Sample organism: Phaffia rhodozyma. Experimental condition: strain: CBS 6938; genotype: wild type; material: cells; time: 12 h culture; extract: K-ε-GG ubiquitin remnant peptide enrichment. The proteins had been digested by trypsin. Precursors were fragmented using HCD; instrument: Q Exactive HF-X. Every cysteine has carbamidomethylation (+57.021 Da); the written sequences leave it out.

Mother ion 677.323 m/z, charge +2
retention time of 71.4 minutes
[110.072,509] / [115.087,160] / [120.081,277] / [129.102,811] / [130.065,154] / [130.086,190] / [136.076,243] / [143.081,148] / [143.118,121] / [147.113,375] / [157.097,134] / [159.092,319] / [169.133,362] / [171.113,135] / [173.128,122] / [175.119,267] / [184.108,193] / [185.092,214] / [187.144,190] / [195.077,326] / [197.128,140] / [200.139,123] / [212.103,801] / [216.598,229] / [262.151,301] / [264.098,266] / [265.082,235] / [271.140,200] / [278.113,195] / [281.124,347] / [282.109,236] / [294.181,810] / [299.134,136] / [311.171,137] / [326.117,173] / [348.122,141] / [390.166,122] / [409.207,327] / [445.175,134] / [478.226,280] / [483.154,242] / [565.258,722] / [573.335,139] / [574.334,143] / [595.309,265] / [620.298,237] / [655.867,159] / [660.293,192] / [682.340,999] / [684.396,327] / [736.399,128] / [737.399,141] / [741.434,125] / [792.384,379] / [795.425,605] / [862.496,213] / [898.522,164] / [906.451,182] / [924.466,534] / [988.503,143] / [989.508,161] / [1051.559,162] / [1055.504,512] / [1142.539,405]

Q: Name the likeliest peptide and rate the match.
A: NPSMEISSVDFK
Confidence: 0.99

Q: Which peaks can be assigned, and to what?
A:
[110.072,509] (unassigned) / [115.087,160] (unassigned) / [120.081,277] (Imm-F) / [129.102,811] (y1-H2O) / [130.065,154] (unassigned) / [130.086,190] (y1-NH3) / [136.076,243] (unassigned) / [143.081,148] (unassigned) / [143.118,121] (unassigned) / [147.113,375] (y1) / [157.097,134] (internal-PS-CO) / [159.092,319] (unassigned) / [169.133,362] (unassigned) / [171.113,135] (unassigned) / [173.128,122] (unassigned) / [175.119,267] (unassigned) / [184.108,193] (a2) / [185.092,214] (internal-PS) / [187.144,190] (unassigned) / [195.077,326] (b2-NH3) / [197.128,140] (unassigned) / [200.139,123] (unassigned) / [212.103,801] (b2) / [216.598,229] (unassigned) / [262.151,301] (unassigned) / [264.098,266] (unassigned) / [265.082,235] (unassigned) / [271.140,200] (a3) / [278.113,195] (unassigned) / [281.124,347] (b3-H2O) / [282.109,236] (b3-NH3) / [294.181,810] (y2) / [299.134,136] (b3) / [311.171,137] (unassigned) / [326.117,173] (unassigned) / [348.122,141] (internal-SME) / [390.166,122] (unassigned) / [409.207,327] (y3) / [445.175,134] (internal-PSME) / [478.226,280] (unassigned) / [483.154,242] (unassigned) / [565.258,722] (unassigned) / [573.335,139] (unassigned) / [574.334,143] (unassigned) / [595.309,265] (y5) / [620.298,237] (y11²⁺) / [655.867,159] (unassigned) / [660.293,192] (unassigned) / [682.340,999] (y6) / [684.396,327] (unassigned) / [736.399,128] (unassigned) / [737.399,141] (unassigned) / [741.434,125] (unassigned) / [792.384,379] (unassigned) / [795.425,605] (y7) / [862.496,213] (unassigned) / [898.522,164] (unassigned) / [906.451,182] (y8-H2O) / [924.466,534] (y8) / [988.503,143] (unassigned) / [989.508,161] (unassigned) / [1051.559,162] (unassigned) / [1055.504,512] (y9) / [1142.539,405] (y10)

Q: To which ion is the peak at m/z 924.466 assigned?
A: m/z 924.466 represents y8, namely the last 8 residues (EISSVDFK), charge 1+.